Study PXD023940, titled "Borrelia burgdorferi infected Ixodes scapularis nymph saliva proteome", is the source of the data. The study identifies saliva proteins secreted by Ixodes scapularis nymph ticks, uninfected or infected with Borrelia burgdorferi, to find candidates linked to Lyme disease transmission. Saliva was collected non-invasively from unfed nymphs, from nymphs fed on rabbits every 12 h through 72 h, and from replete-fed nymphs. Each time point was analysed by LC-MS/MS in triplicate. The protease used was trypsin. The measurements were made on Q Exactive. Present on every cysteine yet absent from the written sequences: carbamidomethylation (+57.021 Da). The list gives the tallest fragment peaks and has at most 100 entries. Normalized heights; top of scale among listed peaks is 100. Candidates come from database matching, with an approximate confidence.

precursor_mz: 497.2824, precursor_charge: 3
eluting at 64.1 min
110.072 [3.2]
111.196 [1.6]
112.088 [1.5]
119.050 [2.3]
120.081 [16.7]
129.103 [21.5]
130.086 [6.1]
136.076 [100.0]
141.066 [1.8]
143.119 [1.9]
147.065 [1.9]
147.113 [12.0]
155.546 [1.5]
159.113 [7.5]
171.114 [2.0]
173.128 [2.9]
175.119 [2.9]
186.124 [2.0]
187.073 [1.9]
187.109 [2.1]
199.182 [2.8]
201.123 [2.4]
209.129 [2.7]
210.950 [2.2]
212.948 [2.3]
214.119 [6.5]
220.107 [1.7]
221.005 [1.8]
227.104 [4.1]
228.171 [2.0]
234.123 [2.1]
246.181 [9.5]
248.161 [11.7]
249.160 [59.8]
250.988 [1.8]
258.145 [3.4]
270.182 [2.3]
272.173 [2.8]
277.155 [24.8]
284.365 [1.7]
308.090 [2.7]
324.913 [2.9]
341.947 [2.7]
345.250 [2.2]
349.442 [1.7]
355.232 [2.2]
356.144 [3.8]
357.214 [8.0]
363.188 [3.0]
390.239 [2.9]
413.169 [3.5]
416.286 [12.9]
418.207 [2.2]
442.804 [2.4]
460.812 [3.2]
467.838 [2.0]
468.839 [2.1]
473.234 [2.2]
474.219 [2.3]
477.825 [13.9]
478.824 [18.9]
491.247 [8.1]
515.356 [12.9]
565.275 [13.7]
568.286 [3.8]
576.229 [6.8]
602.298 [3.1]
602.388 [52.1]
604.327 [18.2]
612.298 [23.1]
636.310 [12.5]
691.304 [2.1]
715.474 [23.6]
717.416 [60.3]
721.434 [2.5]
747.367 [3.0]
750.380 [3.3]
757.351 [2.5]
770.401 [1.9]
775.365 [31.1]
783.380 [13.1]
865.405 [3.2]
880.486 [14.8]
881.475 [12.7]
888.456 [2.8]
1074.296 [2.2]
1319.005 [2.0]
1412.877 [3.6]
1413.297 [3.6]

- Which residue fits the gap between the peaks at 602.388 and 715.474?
  Taking the difference yields 113.086, in agreement with leucine or isoleucine (L/I), residue mass 113.084.

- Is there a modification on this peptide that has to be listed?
  No, none.

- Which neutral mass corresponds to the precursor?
  By the relation M = (m/z − 1.00728) × 3, M is 1488.825 Da.

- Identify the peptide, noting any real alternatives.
  KAPEEGYLSVAVVK
Assignment confidence: 99%
Competing matches: none found

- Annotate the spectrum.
  129.103 -> y1-H2O, 130.086 -> y1-NH3, 136.076 -> Y immonium, 147.113 -> y1, 173.128 -> y3++, 228.171 -> y2-H2O, 246.181 -> y2, 258.145 -> int. SVA, 270.182 -> int. VAV, 345.250 -> y3, 356.144 -> int. PEE, 357.214 -> int. SVAV, 413.169 -> int. PEEG, 416.286 -> y4, 515.356 -> y5, 576.229 -> int. PEEGY, 602.388 -> y6, 612.298 -> b6, 715.474 -> y7, 747.367 -> a7, 757.351 -> b7-H2O, 775.365 -> b7, 888.456 -> b8
Likely co-fragmented peptide: LYLIQDTK/2 at m/z 497.29, with 248.161 -> y2, 277.155 -> b2, 363.188 -> y3, 390.239 -> b3, 491.247 -> y4, 604.327 -> y5, 717.416 -> y6